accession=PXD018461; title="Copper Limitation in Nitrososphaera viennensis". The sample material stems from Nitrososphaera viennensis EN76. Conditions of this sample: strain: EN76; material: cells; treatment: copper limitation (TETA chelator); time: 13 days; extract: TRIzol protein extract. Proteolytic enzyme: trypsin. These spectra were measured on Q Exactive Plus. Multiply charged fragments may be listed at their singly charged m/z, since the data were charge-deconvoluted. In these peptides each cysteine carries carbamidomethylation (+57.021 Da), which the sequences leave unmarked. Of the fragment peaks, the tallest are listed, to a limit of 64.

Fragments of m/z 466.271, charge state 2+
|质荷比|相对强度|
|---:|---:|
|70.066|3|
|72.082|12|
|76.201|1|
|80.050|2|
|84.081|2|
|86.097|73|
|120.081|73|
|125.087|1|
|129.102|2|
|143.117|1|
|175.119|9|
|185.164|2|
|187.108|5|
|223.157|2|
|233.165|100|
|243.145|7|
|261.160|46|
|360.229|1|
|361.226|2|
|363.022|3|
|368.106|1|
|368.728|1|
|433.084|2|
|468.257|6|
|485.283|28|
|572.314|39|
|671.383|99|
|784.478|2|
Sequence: FIVSPGGVR
Certainty: 0.99
Chemical formula: C43H70N12O11 | Backbone bonds with an ion: 4 of 8 | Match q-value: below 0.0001 | Protein: Putative [LysW]-aminoadipate/[LysW]-glutamate kinase (argB, A0A060HQX8) | Taxon: Nitrososphaera viennensis | Precursor neutral mass: 930.527 Da | Order not fixed by the main ion series: F1-I2, P5-V8
Assignments: y1+ 175.119, y5+ 485.283, y5++ 243.145, y6+ 572.314, y7+ 671.383, b2+ 261.160, b3+ 360.229, y5-NH3+ 468.257, a2+ 233.165, internal VS 187.108, P immonium 70.066, V immonium 72.082, L/I immonium 86.097, F immonium 120.081